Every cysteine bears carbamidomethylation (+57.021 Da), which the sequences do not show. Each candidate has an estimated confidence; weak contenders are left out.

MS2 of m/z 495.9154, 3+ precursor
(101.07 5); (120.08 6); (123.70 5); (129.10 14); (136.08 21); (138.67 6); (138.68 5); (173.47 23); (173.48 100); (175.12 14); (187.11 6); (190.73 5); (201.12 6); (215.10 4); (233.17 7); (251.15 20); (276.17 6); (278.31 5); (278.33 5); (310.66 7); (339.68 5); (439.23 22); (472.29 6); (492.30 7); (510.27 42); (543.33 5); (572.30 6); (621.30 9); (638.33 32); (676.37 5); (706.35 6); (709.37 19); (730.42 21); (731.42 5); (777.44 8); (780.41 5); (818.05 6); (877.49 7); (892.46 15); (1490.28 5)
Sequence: EKDYVAAAQAYTR (prob. 0.98)
Explained intensity: 37%; Protein: Outer membrane protein assembly factor BamD (bamD, Q72B03); Taxon: Nitratidesulfovibrio vulgaris; Measured neutral mass: 1484.724 Da; Residues whose order the peaks leave open: E1-A6
Ions assigned: 510.27 = y4, 638.33 = y5, 439.23 = y3, 136.08 = immonium Y, 709.37 = y6, 175.12 = y1, 621.30 = y5-NH3, 310.66 = y5-H2O^2+, 706.35 = b6, 276.17 = y2, 780.41 = y7, 101.07 = immonium Q

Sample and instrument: Species: Nitratidesulfovibrio vulgaris str. Hildenborough. Proteins were subjected to digestion with trypsin. MS/MS on Orbitrap Fusion, fragmentation by HCD.